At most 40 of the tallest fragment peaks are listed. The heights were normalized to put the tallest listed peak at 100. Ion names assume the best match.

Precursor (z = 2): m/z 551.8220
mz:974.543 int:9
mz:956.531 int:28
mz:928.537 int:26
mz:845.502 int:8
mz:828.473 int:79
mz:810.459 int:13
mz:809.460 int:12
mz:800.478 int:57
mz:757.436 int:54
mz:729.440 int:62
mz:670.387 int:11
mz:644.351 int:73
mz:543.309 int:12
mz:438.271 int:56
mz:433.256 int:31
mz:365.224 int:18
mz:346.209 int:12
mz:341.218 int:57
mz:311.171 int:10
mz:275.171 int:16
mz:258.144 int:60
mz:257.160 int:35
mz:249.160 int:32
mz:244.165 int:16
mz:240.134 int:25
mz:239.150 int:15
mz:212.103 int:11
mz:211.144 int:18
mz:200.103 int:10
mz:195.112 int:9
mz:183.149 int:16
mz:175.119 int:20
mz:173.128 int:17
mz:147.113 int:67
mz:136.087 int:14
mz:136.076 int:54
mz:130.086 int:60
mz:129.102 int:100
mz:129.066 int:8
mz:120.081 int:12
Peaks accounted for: y1-18 at 129.102 | y1-17 at 130.086 | imm Y at 136.076 | y1 at 147.113 | int(AQ) at 200.103 | int(PN) at 212.103 | a2 at 249.160 | y2-18 at 257.160 | y2-17 at 258.144 | y2 at 275.171 | y3 at 346.209 | b3 at 433.256 | precursor-17^2 at 543.309 | b5 at 644.351 | y6 at 670.387 | a6 at 729.440 | b6 at 757.436 | a7 at 800.478 | y7-17 at 809.460 | b7-18 at 810.459 | b7 at 828.473 | a8 at 928.537 | b8 at 956.531
Candidate: YIRPNIAQK
Estimated confidence: 99%
Calculated mass: 1101.6295 Da
Mass error: -0.0 ppm
Cleavages seen: 5 of 8
Precursor neutral mass: 1101.629 Da
Termini: one end was not made by the enzyme
Order not shown by the fragments: Y1-R3, P4-N5

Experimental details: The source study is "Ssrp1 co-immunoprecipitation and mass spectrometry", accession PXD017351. Sample species: Mus musculus. The study asks how the histone H2A/H2B chaperone FACT silences endogenous retroviruses in mouse embryonic stem cells. To find Ssrp1 interaction partners, HA-tagged Ssrp1 was immunoprecipitated from mouse embryonic stem cells and compared with cells expressing the HA tag alone. Sample conditions: strain: E14 embryonic stem cells; material: cells; treatment: bait: 3HA-Ssrp1; extract: anti-HA immunoprecipitation. Enzyme used for proteolysis: trypsin. Instrument and fragmentation method: Q Exactive, HCD.